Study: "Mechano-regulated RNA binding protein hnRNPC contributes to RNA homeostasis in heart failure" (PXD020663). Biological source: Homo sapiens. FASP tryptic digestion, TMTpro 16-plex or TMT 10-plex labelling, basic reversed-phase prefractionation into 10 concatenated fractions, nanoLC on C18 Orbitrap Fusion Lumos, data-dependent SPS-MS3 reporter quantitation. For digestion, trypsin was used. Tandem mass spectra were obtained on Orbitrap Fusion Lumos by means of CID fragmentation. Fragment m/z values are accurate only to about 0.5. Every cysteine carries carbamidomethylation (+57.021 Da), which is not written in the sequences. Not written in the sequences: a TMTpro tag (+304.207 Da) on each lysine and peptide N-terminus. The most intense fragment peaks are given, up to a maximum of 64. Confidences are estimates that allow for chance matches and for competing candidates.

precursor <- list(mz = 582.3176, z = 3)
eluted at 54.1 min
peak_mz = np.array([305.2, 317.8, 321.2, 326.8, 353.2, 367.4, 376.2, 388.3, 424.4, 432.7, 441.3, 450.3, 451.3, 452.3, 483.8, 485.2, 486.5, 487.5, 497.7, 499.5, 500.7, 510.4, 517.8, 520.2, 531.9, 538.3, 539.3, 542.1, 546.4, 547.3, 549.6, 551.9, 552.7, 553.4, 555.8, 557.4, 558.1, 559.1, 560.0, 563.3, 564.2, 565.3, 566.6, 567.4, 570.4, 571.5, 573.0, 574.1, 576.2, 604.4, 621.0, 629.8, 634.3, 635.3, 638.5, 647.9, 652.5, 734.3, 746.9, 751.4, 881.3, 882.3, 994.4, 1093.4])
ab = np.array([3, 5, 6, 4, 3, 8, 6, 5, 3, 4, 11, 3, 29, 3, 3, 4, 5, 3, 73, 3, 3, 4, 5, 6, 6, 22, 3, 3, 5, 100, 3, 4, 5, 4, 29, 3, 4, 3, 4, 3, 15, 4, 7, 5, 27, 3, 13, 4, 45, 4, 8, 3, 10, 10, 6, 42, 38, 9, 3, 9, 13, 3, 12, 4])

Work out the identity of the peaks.
y1 +K 451.3, y2 +S 538.3, y3 +N 652.5, y4 +V 751.4, b5 881.3, b5²⁺ 441.3, b6 +I 994.4, b6²⁺ 497.7, b7 +V 1093.4, b7²⁺ 547.3, b9²⁺ +NS 647.9, y3-H2O 634.3, y3-NH3 635.3, y4-NH3 734.3, parent-H2O³⁺ 576.2, y1 M+1 452.3, y2 M+1 539.3, b5 M+1 882.3

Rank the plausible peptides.
SDMDQIVNSK
P(correct): 99%
Could also be: none found

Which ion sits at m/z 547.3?
m/z 547.3 = b7²⁺; the first 7 residues (SDMDQIV), charge 2+.

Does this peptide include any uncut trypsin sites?
Zero.

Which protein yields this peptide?
Protein Niban 1 (NIBAN1, Q9BZQ8), residues 311 to 320.

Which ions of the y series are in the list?
y1, y2, y3 and y4.